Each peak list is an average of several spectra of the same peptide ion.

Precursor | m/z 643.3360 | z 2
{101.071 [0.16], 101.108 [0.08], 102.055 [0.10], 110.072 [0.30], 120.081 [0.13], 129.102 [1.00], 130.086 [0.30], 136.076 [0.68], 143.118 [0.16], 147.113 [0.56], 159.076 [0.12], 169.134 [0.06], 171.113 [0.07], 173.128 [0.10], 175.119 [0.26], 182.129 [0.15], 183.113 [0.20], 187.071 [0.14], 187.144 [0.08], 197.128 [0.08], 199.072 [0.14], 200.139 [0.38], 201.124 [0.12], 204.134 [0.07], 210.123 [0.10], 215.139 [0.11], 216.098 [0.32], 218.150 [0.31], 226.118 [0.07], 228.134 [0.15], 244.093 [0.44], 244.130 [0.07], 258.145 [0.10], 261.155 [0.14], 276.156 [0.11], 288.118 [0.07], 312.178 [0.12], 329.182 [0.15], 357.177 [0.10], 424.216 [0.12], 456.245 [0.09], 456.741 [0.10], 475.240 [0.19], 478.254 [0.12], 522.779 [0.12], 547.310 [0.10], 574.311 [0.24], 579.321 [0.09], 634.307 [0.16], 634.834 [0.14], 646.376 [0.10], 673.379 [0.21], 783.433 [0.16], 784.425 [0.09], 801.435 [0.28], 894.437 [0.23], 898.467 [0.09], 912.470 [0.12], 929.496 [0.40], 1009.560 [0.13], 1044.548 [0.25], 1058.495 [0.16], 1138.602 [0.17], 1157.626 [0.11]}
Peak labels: imm. Q (101.07); imm. H (110.07); imm. Y (136.08); a2 (159.08); y1 (175.12); b2 (187.07); a3 (216.10); b3 (244.09); y2 (312.18); a4 (329.18); b4 (357.18); y7-NH3++ (456.74); y3 (475.24); y4 (574.31); y5 (673.38); y6 (801.44); y7-NH3 (912.47); y7 (929.50)
Likeliest peptide: DAGIQQVVYHR
P(correct): 0.99
Other contenders: nothing close
Mods: none
Stretches of unproven order: D1-A2

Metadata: The sample derives from Escherichia coli. The peptide ions were fragmented by HCD.